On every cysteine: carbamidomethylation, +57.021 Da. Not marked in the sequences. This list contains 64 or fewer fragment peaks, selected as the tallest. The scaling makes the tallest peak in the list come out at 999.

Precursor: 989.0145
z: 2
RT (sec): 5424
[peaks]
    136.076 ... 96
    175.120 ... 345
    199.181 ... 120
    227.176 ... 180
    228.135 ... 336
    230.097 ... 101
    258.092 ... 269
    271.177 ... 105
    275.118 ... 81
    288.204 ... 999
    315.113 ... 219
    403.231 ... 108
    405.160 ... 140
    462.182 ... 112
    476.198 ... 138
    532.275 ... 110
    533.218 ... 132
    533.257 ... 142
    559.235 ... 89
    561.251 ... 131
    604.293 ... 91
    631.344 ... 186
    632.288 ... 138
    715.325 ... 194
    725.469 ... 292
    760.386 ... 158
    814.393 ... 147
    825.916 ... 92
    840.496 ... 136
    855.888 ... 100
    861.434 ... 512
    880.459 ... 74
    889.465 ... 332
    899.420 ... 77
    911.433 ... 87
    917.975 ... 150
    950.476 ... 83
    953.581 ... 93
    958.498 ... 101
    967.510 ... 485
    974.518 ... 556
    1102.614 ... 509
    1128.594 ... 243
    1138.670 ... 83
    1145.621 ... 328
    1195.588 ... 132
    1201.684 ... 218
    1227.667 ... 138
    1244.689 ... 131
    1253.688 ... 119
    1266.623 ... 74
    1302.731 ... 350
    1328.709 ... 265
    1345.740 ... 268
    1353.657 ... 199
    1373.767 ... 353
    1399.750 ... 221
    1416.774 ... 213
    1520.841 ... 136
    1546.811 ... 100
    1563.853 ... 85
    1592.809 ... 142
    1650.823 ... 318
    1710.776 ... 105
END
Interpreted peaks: 175.120 -> y1 +R, 288.204 -> y2 +I, 403.231 -> y3 +D, 532.275 -> y4 +E, 631.344 -> y5 +V, 760.386 -> y6 +E, 861.434 -> y7 +T, 974.518 -> y8 +I, 1145.621 -> y9 +K[Carbamyl], 1244.689 -> y10 +V, 1345.740 -> y11 +T, 1416.774 -> y12 +A, 1563.853 -> y13 +F, 561.251 -> b5, 632.288 -> b6 +A, 271.177 -> y2-17, 1128.594 -> y9-17, 1227.667 -> y10-17, 1328.709 -> y11-17, 1399.750 -> y12-17, 1546.811 -> y13-17, 715.325 -> b7-18, 814.393 -> b8-18, 533.257 -> a5, 604.293 -> a6, 230.097 -> PC-28 internal, 258.092 -> PC internal, 315.113 -> GPC internal, 405.160 -> PCF internal, 462.182 -> GPCF internal, 476.198 -> PCFA internal
Best hit: VGPCFATVK[Carbamyl]ITEVEDIR
How sure: 0.90
Competing matches: -
PTMs: carbamylation on K9; Error: +5.4 ppm; Explained intensity: 54%; Cleavages seen: 13 of 16; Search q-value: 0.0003; Source protein: DNA primase DnaG (dnaG, Q6LXR3); Location: 94-110

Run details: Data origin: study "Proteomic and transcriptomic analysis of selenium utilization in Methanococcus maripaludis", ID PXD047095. The sample was taken from Methanococcus maripaludis. Recorded for this sample: strain: JJ (DSM 2067); genome: CP026606; material: cells; medium: McSe medium. The sample was digested using trypsin. MS2 spectra: HCD, acquired on Q Exactive.